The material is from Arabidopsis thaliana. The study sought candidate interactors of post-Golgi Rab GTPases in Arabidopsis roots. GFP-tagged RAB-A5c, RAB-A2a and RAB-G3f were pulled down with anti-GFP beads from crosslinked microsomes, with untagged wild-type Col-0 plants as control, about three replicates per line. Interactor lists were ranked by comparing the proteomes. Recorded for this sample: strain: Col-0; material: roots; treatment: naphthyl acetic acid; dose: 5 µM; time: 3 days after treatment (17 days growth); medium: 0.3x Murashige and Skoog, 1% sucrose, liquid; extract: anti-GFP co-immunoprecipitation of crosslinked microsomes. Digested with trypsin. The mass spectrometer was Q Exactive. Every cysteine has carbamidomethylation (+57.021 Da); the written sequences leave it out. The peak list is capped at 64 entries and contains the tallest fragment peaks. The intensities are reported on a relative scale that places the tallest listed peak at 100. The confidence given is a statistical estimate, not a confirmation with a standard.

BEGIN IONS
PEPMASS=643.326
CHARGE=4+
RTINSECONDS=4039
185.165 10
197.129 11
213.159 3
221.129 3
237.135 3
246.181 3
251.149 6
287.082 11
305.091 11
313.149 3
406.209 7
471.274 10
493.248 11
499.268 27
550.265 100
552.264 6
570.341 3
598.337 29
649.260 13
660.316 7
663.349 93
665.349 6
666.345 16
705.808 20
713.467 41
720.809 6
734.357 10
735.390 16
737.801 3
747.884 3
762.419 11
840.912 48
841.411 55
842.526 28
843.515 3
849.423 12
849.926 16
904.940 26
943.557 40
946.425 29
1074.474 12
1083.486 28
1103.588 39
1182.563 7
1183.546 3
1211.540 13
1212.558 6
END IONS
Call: FTLHVHPDRLDYADQVLGSCVK (secure)
Mods: only the fixed ones
Formula: C114H176N32O34S
Monoisotopic mass: 2569.2747 Da
Order not fixed by the main ion series: F1-H4, P7-R9, L10-D11, A13-D14, V21-K22
Ions assigned: y2 at 246.181 | y3 at 406.209 | y4 at 493.248 | y5 at 550.265 | y6 at 663.349 | y7 at 762.419 | y13++ at 734.357 | b4 at 499.268 | b5 at 598.337 | b6 at 735.390 | b9 at 1103.588 | b11++ at 666.345 | b12++ at 747.884 | b14++ at 840.912 | b15++ at 904.940 | a2 at 221.129 | a4 at 471.274 | a5 at 570.341 | int. VL-CO at 185.165 | int. VL at 213.159 | int. HV at 237.135 | int. LH at 251.149 | int. GSC-H2O at 287.082 | int. GSC at 305.091 | b14++ isotope at 841.411